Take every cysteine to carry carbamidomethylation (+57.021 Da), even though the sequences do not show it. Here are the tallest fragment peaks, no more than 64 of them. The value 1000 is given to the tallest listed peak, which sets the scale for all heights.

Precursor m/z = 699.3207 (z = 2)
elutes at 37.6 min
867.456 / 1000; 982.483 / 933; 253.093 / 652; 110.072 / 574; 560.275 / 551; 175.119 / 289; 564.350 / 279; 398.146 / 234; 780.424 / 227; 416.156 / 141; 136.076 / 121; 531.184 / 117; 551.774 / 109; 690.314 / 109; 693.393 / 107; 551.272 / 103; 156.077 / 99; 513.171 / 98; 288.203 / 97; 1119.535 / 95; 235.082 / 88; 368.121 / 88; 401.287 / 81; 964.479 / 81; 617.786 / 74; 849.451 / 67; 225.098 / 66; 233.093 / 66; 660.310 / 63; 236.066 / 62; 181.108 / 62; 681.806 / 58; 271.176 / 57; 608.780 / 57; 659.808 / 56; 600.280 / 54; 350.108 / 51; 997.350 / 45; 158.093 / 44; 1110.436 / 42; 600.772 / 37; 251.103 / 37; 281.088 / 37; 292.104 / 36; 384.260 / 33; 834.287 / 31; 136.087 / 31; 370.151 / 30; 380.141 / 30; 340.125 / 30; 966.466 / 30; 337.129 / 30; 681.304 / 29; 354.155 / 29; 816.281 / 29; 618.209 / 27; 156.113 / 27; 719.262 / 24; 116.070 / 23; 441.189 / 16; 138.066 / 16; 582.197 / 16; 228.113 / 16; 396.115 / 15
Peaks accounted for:
y7: 867.456
y8: 982.483
internal DH: 253.093
imm H: 110.072
y9(2+): 560.275
y1: 175.119
y4: 564.350
b3-H2O: 398.146
y6: 780.424
b3: 416.156
imm Y: 136.076
b4: 531.184
y9-H2O(2+) iso1: 551.774
parent-H2O(2+): 690.314
y5: 693.393
y9-H2O(2+): 551.272
b4-H2O: 513.171
y2: 288.203
y9: 1119.535
internal DHD: 368.121
y3: 401.287
y8-H2O: 964.479
y10(2+): 617.786
y7-H2O: 849.451
internal DH-CO: 225.098
y2-NH3: 271.176
y10-H2O(2+): 608.780
b8: 997.350
y1-NH3: 158.093
b9: 1110.436
a2: 251.103
y3-NH3: 384.260
b7: 834.287
internal HDS: 340.125
b7-H2O: 816.281
b5: 618.209
Sequences that fit:
1. YDHDSSEYLLR: very strong
Formula: C61H88N16O22; Mass error: +0.7 ppm; Bond coverage: 10 of 10; Organism: Homo sapiens

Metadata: Sample organism: Homo sapiens. The fragments were produced by HCD.